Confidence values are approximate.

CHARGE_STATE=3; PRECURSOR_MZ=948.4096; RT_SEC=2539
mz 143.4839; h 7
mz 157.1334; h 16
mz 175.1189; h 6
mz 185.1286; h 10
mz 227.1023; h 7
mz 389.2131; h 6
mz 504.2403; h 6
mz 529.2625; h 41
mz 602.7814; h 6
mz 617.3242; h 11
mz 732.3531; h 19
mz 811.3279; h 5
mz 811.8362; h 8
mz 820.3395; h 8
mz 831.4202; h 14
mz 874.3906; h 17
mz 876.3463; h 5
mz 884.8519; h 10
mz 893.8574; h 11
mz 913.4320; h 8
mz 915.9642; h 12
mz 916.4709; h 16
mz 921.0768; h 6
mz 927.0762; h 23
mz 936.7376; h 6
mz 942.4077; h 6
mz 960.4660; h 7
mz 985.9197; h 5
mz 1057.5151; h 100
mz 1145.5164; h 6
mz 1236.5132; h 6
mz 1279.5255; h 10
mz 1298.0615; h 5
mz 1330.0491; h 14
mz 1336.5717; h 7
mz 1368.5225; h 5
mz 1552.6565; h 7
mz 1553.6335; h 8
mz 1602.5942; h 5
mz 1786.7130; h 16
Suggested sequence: ALTSDDDRP(+15.99)YADTDSM(+15.99)PEVDLDVDR
Confidence in the match: 70%
Observed mass: 2842.207 Da
Peak labels: 175.1189 [y1] | 389.2131 [y3] | 504.2403 [y4] | 617.3242 [y5] | 732.3531 [y6] | 831.4202 [y7] | 960.4660 [y8] | 1057.5151 [y9] | 529.2625 [y9++] | 602.7814 [y10++] | 1279.5255 [y22++] | 1330.0491 [y23++] | 185.1286 [b2] | 874.3906 [b8] | 1336.5717 [b12] | 820.3395 [b15++] | 1786.7130 [b16] | 893.8574 [b16++] | 811.3279 [b15-H2O++] | 884.8519 [b16-H2O++] | 157.1334 [a2] | 927.0762 [prec-CH4SO+++] | 942.4077 [prec-H2O+++] | 227.1023 [internal-PE] | 811.8362 [b15-H2O++ M+1]

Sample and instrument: Source species: Caenorhabditis elegans. Cleaved with trypsin. MS instrument: Orbitrap Ascend.